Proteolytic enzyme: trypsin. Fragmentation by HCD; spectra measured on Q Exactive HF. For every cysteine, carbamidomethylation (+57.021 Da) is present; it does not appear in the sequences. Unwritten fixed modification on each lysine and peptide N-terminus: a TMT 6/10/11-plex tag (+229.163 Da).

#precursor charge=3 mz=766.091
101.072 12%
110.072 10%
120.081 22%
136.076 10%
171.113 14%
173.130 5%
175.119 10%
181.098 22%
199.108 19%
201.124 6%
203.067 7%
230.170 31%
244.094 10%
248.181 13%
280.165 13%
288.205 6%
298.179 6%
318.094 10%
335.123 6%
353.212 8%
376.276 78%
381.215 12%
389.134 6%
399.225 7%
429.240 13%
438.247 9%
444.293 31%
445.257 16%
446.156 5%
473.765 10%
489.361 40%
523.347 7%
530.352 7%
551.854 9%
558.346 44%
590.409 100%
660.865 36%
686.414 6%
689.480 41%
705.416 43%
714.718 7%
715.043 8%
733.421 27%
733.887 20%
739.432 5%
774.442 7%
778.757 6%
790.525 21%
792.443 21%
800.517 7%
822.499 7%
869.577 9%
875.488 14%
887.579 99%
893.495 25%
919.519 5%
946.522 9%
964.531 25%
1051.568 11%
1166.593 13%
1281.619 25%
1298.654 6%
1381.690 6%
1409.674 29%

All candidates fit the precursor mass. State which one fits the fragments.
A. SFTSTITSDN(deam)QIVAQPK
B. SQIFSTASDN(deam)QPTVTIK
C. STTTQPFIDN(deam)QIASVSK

B.

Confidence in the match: high
Peaks accounted for: {"y1": 376.276, "y2": 489.361, "y3": 590.409, "y4": 689.480, "y5": 790.525, "y6": 887.579, "y6^2": 444.293, "b2": 445.257, "b3": 558.346, "b4": 705.416, "b5": 792.443, "b6": 893.495, "b7": 964.531, "b8": 1051.568, "b9": 1166.593, "b10": 1281.619, "b11": 1409.674, "b5-H2O": 774.442, "b6-H2O": 875.488, "b7-H2O": 946.522, "a3": 530.352, "a11": 1381.690, "int(PT-CO)": 171.113, "int(TV-CO)": 173.130, "int(PT-H2O)": 181.098, "int(PT)": 199.108, "int(TV)": 201.124, "int(SD)": 203.067, "int(N(deam)Q)": 244.094, "int(PTV-H2O)": 280.165, "int(PTV)": 298.179, "int(SDN(deam))": 318.094, "int(ASDN(deam))": 389.134, "int(PTVT)": 399.225, "int(SDN(deam)Q)": 446.156, "imm. Q": 101.072, "imm. F": 120.081, "intact tag": 230.170}